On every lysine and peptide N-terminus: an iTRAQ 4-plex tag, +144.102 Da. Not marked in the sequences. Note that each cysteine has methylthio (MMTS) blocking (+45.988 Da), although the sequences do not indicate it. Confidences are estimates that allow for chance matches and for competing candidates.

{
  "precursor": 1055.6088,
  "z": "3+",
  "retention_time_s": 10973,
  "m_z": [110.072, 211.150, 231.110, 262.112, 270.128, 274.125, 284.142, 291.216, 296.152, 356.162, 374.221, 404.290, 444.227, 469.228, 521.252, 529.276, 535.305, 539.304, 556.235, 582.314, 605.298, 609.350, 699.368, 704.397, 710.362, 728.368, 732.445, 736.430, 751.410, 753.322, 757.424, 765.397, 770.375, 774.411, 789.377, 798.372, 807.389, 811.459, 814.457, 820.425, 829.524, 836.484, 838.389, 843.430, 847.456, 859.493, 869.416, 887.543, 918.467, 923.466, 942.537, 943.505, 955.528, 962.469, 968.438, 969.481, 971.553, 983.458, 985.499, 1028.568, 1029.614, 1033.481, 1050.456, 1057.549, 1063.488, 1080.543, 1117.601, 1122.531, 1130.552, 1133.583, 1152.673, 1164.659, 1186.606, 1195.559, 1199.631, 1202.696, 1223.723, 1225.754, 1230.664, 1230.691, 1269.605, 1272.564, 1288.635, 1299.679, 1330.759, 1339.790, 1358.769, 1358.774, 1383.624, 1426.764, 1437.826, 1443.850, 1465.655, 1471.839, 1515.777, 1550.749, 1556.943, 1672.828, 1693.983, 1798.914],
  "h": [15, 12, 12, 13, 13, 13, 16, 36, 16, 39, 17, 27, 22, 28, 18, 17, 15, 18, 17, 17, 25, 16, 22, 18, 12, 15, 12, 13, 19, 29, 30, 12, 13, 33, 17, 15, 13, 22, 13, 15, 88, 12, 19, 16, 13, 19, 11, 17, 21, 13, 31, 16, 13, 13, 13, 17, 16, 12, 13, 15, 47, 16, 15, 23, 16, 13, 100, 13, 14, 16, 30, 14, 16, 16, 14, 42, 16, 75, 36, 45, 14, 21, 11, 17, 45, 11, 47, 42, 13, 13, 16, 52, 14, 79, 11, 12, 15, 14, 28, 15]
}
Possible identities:
1. RQPFTLTELQLPEELPVSLPSQLLK (strong, 90%)
Calculated monoisotopic mass: 3163.8100 Da; Precursor mass error: -1.7 ppm; Matched intensity: 34%; Bond coverage: 7 of 24; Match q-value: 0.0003; Source protein: RND transporter (DN052_00075, A0A2W1K4B4); Position in protein: 280-304; Neutral mass: 3163.805 Da
Peak annotations:
y1	291.216
internal LPEE	469.228
b11++	736.430
b5-NH3	757.424
y6	829.524
b7-NH3	971.553
b8	1117.601
a9	1202.696
y10	1225.754
b9	1230.691
a10	1330.759
b10	1358.769
b24++	1437.826
a11	1443.850
b11	1471.839
y14	1693.983

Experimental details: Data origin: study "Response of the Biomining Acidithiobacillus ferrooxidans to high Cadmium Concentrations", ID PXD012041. Taxonomy: Acidithiobacillus ferrooxidans ATCC 53993. The sample: strain: ATCC 53993; material: cells; itraq mix: control (114), adapted to 100 mM CdSO4 (115), 60 min shock in 75 mM CdSO4 (116). Protein digestion was performed with trypsin. Run on TripleTOF 5600.